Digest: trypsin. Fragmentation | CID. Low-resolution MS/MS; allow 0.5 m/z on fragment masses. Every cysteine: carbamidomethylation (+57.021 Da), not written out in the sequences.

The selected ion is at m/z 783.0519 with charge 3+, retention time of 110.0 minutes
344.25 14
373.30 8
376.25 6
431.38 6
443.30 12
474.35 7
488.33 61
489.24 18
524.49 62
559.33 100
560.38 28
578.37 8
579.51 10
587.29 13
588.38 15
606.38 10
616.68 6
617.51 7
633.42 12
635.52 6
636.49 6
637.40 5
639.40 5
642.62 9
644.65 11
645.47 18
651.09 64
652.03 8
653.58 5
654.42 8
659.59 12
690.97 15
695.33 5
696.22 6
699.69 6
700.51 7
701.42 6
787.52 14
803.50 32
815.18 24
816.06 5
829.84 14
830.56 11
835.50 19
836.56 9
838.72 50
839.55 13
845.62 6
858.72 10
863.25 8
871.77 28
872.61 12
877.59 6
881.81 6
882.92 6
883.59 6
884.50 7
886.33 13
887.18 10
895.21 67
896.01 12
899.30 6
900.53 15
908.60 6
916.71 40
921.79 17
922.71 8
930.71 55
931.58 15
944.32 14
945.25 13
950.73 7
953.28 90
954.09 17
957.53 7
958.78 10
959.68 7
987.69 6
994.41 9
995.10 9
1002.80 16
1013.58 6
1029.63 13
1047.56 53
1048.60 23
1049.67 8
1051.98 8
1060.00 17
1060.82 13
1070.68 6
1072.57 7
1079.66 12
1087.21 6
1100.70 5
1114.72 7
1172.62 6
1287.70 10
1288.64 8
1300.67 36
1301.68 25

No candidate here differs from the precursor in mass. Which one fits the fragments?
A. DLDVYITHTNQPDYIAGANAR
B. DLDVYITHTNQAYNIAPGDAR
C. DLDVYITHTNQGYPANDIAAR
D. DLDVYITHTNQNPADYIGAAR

A = DLDVYITHTNQPDYIAGANAR.

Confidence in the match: 99%
Peak labels:
ion	m/z
y_4	431.38
y_5	488.33
y_6	559.33
y_8	835.50
y_10	1047.56
y_10²⁺	524.49
y_12²⁺	645.47
y_15²⁺	815.18
y_16²⁺	871.77
y_17²⁺	953.28
y_18²⁺	1002.80
y_19²⁺	1060.00
b_3	344.25
b_4	443.30
b_5	606.38
b_8	957.53
b_10	1172.62
b_11	1300.67
b_11²⁺	651.09
b_14²⁺	838.72
b_15²⁺	895.21
b_16²⁺	930.71
b_20²⁺	1087.21
y_7-H2O	654.42
y_11-H2O²⁺	579.51
y_11²⁺ or b_5-H2O	588.38
y_5+i	489.24
y_6+i	560.38
y_8+i	836.56
y_10+i	1048.60
b_11+i	1301.68